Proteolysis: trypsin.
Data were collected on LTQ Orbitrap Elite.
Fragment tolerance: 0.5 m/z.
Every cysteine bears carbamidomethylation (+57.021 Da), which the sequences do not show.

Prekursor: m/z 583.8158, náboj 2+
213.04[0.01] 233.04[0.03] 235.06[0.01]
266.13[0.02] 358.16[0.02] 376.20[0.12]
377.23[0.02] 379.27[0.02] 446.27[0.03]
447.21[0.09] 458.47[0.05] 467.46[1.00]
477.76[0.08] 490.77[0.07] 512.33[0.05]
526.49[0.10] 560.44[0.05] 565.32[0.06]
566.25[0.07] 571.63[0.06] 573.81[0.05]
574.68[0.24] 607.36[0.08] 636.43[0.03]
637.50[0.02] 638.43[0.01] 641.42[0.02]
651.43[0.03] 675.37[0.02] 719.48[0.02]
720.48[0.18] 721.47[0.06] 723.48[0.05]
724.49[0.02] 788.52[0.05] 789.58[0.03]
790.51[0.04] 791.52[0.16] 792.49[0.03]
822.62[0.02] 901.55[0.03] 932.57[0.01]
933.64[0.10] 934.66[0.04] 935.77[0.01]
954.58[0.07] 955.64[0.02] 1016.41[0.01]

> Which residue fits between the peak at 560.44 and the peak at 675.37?
The residue mass of aspartate (D) is 115.03, which matches the gap of 114.93.

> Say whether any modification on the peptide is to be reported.
Yes, specifically a SILAC label on K10.

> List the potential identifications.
{"DPYALDLIDK(+4)": "99%"}

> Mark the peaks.
379.27: y_3
607.36: y_5
720.48: y_6
791.52: y_7
954.58: y_8
477.76: y_8++
526.49: y_9++
376.20: b_3
447.21: b_4
560.44: b_5
675.37: b_6
788.52: b_7
901.55: b_8
358.16: b_3-H2O
574.68: parent-H2O++
377.23: b_3 M+1
721.47: y_6 M+1
792.49: y_7 M+1
955.64: y_8 M+1